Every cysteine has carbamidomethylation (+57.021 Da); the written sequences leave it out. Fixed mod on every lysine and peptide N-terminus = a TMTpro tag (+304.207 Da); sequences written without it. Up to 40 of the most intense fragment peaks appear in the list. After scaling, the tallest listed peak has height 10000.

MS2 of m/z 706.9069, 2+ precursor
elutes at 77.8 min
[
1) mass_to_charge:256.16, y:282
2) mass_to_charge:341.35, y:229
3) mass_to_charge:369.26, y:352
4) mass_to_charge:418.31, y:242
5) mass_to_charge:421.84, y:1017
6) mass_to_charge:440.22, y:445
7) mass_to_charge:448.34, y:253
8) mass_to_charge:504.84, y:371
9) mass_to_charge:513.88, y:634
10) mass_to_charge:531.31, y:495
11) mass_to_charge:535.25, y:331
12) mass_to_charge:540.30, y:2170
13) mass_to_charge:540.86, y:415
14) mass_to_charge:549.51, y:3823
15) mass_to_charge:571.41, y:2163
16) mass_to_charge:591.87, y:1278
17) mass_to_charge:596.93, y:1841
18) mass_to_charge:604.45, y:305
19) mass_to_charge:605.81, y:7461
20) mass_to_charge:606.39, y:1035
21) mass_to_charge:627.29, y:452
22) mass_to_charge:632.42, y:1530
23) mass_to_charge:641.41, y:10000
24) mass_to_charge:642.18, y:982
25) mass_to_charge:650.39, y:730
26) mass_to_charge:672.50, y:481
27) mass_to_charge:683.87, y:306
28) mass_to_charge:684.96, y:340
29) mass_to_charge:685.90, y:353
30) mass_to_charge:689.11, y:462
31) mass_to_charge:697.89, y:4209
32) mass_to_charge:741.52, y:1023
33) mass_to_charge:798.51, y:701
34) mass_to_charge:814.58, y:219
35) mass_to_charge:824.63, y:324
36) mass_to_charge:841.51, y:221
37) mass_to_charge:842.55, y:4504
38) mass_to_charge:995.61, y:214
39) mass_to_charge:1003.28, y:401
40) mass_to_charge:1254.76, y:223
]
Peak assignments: b10++ (641.41), b9++ (605.81), b5 (842.55), precursor-H2O++ (697.89), b8++ (549.51), b8-H2O++ (540.30), y6 (571.41), b9-H2O++ (596.93), b10-H2O++ (632.42), b4 (741.52), b5++ (421.84), y7 (672.50), y4-H2O (369.26), b5-H2O (824.63), b3 (604.45), b1 (418.31), a5 (814.58), y10 (995.61)
Rank 1: IGEHTPSALAI
Assignment confidence: 0.99
PTMs: only the fixed ones; Elemental formula: C57[13C]7H106N14[15N]2O19; Monoisotopic mass: 1411.7996 Da; Error: -0.2 ppm; Bond coverage: 7 of 10; Species: Mus musculus; Observed mass: 1411.799 Da; Cleavage: one end was not made by the enzyme

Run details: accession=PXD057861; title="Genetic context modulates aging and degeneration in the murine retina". The sample derives from Mus musculus. Sample conditions: material: retina; mixed conditions: nine mouse strains at 4, 12 and 18 months, both sexes, plus pooled carrier channel. Cleaved with trypsin. The instrument was Orbitrap Eclipse, and the fragmentation method was CID. MS2 resolution: low (0.5 m/z tolerance).